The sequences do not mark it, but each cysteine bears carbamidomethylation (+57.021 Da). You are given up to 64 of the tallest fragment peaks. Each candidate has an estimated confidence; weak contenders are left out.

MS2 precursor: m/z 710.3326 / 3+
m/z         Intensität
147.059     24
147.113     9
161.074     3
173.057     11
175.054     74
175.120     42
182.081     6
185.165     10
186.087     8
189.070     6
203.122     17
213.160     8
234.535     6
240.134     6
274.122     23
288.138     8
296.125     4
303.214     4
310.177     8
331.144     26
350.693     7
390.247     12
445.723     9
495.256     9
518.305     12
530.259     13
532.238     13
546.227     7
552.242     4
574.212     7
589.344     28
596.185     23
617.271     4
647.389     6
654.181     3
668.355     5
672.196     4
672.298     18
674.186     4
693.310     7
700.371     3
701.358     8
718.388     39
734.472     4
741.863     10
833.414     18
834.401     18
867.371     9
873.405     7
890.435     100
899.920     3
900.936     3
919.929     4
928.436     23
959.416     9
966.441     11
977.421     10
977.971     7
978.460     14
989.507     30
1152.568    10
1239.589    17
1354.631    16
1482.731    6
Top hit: [Carbamyl]-MVGMGQKDSYVGDEAQSKR - near certain
Theoretical neutral mass: 2127.9677 Da
Share of listed intensity explained: 74%
Backbone bonds with an ion: 17 of 18
Measured neutral mass: 2127.976 Da
Residues the ladder does not order: G5-Q6
Ions assigned:
- 147.059: a1
- 161.074: internal-GM-CO
- 173.057: internal-GD
- 175.054: b1
- 175.120: y1
- 186.087: internal-GQ
- 189.070: internal-GM
- 274.122: b2
- 288.138: internal-VGM
- 303.214: y2
- 331.144: b3
- 350.693: y6-H2O²⁺
- 390.247: y3
- 445.723: y8²⁺
- 495.256: y9²⁺
- 518.305: y4
- 589.344: y5
- 700.371: y6-H2O
- 701.358: y6-NH3
- 718.388: y6
- 741.863: y13²⁺
- 833.414: y7
- 834.401: y15²⁺
- 873.405: y8-NH3
- 890.435: y8
- 899.920: y16²⁺
- 919.929: y17-NH3²⁺
- 928.436: y17²⁺
- 959.416: b9-H2O
- 977.421: b9
- 977.971: y18²⁺
- 989.507: y9
- 1152.568: y10
- 1239.589: y11
- 1354.631: y12
- 1482.731: y13

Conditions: Sample from Homo sapiens. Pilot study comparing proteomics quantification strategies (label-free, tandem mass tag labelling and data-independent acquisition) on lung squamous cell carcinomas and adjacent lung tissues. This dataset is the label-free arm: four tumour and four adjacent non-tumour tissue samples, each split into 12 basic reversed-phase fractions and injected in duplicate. Conditions of this sample: material: lung tissue; clinical group: lung squamous cell carcinoma tumor; method: label-free LC-MS/MS, Q Exactive, basic reversed-phase fractionation; fraction: bRPLC fraction 06. Fragmentation: HCD.